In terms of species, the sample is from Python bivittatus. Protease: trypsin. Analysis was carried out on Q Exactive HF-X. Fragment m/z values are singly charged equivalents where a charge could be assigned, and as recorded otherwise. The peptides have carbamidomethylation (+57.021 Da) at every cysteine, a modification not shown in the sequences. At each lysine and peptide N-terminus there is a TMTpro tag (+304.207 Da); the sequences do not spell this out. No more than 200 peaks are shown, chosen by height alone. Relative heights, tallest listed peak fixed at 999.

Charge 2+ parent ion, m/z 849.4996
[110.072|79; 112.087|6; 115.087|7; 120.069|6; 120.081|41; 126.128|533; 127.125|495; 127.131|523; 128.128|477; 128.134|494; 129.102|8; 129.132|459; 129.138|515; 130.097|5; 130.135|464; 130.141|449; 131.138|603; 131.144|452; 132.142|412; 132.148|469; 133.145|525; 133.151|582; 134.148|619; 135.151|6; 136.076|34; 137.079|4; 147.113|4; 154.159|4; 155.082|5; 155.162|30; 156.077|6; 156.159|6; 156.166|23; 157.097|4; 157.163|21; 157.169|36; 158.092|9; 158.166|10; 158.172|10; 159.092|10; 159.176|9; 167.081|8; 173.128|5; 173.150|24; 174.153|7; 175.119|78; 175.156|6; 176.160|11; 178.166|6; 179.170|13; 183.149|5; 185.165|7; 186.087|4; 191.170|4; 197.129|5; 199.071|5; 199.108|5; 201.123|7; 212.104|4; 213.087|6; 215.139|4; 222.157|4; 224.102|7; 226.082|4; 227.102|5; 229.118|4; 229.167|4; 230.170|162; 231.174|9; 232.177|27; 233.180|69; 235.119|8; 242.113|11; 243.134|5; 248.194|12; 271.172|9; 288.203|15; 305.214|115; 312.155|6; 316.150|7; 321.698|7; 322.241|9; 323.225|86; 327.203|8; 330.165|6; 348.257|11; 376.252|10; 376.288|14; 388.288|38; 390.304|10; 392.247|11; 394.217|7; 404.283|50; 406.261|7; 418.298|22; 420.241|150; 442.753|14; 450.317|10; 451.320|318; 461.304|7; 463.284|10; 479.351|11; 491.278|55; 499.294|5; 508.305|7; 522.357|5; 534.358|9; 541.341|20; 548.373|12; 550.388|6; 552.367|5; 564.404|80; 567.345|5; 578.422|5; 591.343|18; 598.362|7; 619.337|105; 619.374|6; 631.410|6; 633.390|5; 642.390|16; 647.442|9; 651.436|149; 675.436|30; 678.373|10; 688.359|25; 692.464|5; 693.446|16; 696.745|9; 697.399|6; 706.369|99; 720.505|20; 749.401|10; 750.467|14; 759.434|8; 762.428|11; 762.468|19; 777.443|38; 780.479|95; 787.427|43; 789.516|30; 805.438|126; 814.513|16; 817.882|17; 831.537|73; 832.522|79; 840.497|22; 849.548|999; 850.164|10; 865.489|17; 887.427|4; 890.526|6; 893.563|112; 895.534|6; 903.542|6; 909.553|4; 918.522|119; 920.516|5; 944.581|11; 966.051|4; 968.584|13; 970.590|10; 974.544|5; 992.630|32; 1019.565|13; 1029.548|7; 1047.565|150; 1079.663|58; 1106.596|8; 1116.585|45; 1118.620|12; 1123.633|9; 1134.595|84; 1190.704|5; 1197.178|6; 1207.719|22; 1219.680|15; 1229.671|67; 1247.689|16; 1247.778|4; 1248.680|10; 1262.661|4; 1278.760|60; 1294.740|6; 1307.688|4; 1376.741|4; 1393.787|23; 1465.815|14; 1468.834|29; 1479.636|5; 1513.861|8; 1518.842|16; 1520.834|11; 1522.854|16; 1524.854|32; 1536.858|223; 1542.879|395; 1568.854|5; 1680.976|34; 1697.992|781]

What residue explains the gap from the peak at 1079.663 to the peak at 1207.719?
gap=128.056; residue=glutamine (Q); residue mass=128.059

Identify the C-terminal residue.
Lysine [K].

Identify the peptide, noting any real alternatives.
{"DAQSVLESIK": 0.99}

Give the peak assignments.
1697.992 is prec, 134.148 is reporter, 131.138 is reporter, 133.151 is reporter, 126.128 is reporter, 133.145 is reporter, 127.131 is reporter, 129.138 is reporter, 127.125 is reporter, 128.134 is reporter, 128.128 is reporter, 132.148 is reporter, 130.135 is reporter, 129.132 is reporter, 131.144 is reporter, 130.141 is reporter, 132.142 is reporter, 451.320 is y1, 1047.565 is b7, 420.241 is b1, 651.436 is y3, 805.438 is b5, 918.522 is b6, 305.214 is tag ion, 893.563 is y5, 619.337 is b3, 706.369 is b4, 780.479 is y4, 1134.595 is b8, 564.404 is y2, 1229.671 is b9-H2O, 1278.760 is y9, 1079.663 is y7, 491.278 is b2, 1116.585 is b8-H2O, 787.427 is b5-H2O, 777.443 is a5, 992.630 is y6, 688.359 is b4-H2O, 1207.719 is y8, 840.497 is prec-H2O^2, 762.468 is y4-H2O, 591.343 is a3, 1247.689 is b9, 1219.680 is a9, 1019.565 is a7, 392.247 is a1, 463.284 is a2, 678.373 is a4, 1106.596 is a8, 1029.548 is b7-H2O, 890.526 is a6, 312.155 is int. LES-H2O, 135.151 is reporter, 330.165 is int. LES, 1190.704 is y8-NH3

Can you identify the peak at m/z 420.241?
Peak at m/z 420.241, assigned b1: the first residue (D), charge 1+.

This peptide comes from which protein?
Tubulin-specific chaperone A (TBCA, A0A9F2WF39), residues 96 to 105.